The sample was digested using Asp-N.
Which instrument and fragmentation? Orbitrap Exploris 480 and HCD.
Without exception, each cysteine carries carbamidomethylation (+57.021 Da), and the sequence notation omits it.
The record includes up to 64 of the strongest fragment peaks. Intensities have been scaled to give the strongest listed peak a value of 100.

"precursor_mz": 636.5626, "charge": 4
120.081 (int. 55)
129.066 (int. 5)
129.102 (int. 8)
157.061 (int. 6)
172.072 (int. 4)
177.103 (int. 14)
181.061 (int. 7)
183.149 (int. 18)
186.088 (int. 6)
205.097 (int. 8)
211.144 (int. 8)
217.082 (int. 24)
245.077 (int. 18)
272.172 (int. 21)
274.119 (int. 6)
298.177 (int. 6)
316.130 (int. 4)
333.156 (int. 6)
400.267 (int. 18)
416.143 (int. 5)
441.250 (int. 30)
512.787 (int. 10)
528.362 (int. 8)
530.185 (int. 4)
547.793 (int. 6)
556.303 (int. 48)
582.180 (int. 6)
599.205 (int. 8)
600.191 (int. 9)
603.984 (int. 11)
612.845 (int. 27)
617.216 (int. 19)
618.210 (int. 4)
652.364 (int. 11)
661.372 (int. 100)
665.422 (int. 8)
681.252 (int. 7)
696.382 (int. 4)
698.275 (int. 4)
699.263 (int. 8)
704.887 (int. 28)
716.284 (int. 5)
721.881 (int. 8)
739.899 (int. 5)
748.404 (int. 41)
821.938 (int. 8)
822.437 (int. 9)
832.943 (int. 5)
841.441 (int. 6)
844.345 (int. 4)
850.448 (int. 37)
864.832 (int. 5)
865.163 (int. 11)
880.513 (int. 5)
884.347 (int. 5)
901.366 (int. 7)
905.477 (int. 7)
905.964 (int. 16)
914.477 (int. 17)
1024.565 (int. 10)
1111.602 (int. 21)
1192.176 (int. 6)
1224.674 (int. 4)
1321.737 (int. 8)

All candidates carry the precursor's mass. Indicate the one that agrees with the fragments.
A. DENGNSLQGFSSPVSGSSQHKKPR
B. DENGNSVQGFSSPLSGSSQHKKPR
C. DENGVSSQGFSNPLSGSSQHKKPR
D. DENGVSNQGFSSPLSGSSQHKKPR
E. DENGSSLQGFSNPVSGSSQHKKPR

Answer: B
Looking at matched b and y ions, we get 13 for A, 26 for B, 16 for C, 24 for D and 11 for E.

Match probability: 99%
Annotation:
mz,ion
120.08,imm F
172.07,internal NG
177.10,internal GF-CO
183.15,internal PL-CO
186.09,internal QG
205.10,internal GF
211.14,internal PL
217.08,a2
245.08,b2
272.17,y2
298.18,internal SPL
333.16,internal QGF
400.27,y3
416.14,b4
441.25,y12+++
512.79,y9++
528.36,y4
530.19,b5
547.79,y10-NH3++
556.30,y10++
599.21,b6-H2O
600.19,b6-NH3
612.85,y11++
617.22,b6
652.36,y12-H2O++
661.37,y12++
665.42,y5
698.28,b7-H2O
699.26,b7-NH3
704.89,y13++
716.28,b7
748.40,y14++
821.94,y15++
822.44,y15++ M+1
841.44,y16-H2O++
844.35,b8
850.45,y16++
880.51,y7
884.35,b9-NH3
901.37,b9
905.48,y17-H2O++
905.96,y17-NH3++
914.48,y17++
1024.57,y9
1111.60,y10
1224.67,y11
1321.74,y12